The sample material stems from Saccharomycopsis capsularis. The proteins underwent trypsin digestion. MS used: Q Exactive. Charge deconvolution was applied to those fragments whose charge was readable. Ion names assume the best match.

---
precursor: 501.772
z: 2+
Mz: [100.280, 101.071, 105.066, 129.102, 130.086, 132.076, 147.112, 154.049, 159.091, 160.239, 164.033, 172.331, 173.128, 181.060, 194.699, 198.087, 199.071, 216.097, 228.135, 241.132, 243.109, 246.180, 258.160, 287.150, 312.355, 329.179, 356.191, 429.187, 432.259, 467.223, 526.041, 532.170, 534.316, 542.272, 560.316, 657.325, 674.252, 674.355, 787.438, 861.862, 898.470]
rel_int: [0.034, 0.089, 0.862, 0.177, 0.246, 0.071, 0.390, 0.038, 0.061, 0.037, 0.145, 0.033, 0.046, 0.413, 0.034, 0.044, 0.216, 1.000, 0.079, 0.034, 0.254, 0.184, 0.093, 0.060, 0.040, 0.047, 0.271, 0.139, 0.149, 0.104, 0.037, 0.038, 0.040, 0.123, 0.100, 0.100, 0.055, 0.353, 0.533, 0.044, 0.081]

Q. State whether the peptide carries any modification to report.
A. No, none.

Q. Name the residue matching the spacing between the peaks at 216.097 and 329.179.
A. Subtraction gives 113.082, which matches the residue mass of leucine or isoleucine (L/I) (113.084).

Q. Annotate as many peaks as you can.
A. 216.097 is b(2) | 787.438 is y(6) | 147.112 is y(1) | 674.355 is y(5) | 356.191 is int. QLN | 243.109 is int. NQ | 130.086 is y(1)-NH3 | 199.071 is b(2)-NH3 | 246.180 is y(2) | 129.102 is y(1)-H2O | 432.259 is y(3) | 429.187 is int. NQW | 542.272 is int. LNQW | 657.325 is y(5)-NH3 | 560.316 is y(4) | 101.071 is imm(Q) | 898.470 is y(7)-NH3 | 228.135 is int. LN | 159.091 is imm(W) | 329.179 is b(3) | 198.087 is b(2)-H2O

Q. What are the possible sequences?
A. SQLNQWVK (firm, 99%)

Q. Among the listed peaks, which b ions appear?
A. b2 and b3.